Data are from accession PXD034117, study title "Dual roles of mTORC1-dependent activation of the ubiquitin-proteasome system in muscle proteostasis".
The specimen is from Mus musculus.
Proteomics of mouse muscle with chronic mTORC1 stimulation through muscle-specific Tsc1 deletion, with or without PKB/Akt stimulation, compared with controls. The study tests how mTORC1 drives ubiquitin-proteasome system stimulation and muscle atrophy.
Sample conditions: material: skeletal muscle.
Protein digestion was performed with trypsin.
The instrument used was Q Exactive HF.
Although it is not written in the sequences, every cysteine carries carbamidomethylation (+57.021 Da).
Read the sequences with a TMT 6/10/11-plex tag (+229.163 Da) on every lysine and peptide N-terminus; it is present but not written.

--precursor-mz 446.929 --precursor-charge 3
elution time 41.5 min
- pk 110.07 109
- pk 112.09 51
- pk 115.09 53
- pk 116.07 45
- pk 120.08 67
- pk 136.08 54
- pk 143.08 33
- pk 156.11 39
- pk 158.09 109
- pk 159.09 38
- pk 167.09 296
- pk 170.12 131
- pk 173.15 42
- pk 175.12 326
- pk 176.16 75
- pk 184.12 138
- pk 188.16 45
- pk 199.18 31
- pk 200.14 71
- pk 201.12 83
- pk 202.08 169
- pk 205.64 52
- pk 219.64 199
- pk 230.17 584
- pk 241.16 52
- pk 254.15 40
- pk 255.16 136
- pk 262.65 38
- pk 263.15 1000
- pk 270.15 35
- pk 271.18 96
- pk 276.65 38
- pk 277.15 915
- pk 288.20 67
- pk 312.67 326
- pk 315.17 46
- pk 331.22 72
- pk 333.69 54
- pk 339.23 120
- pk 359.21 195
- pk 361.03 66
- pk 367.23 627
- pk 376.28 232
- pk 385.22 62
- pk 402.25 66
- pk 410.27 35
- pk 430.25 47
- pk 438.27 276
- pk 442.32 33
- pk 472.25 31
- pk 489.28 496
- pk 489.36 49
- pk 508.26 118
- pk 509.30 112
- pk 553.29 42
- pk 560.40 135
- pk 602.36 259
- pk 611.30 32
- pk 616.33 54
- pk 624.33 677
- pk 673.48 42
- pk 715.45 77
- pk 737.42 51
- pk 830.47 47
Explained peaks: 175.12 = y1, 288.20 = y2, 402.25 = y3, 489.28 = y4, 602.36 = y5, 715.45 = y6, 830.47 = y7, 367.23 = b1, 184.12 = b1^2+, 438.27 = b2, 219.64 = b2^2+, 509.30 = b3, 255.16 = b3^2+, 624.33 = b4, 312.67 = b4^2+, 737.42 = b5, 158.09 = y1-17, 271.18 = y2-17, 385.22 = y3-17, 472.25 = y4-17, 339.23 = a1, 410.27 = a2, 115.09 = internal-AA-28, 143.08 = internal-AA, 201.12 = internal-LS, 202.08 = internal-SN, 315.17 = internal-LSN, 110.07 = imm(H), 112.09 = imm(R-17), 230.17 = whole tag
Potential peptides:
* HAADLLSNIR: secure, 99%
PTMs: only the fixed ones
Molecular formula: C55[13C]4H100N17[15N]O17
Calculated monoisotopic mass: 1337.7618 Da
Share of listed intensity explained: 56%
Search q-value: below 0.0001
From protein: Kelch-like protein 31 (Klhl31, Q8BWA5)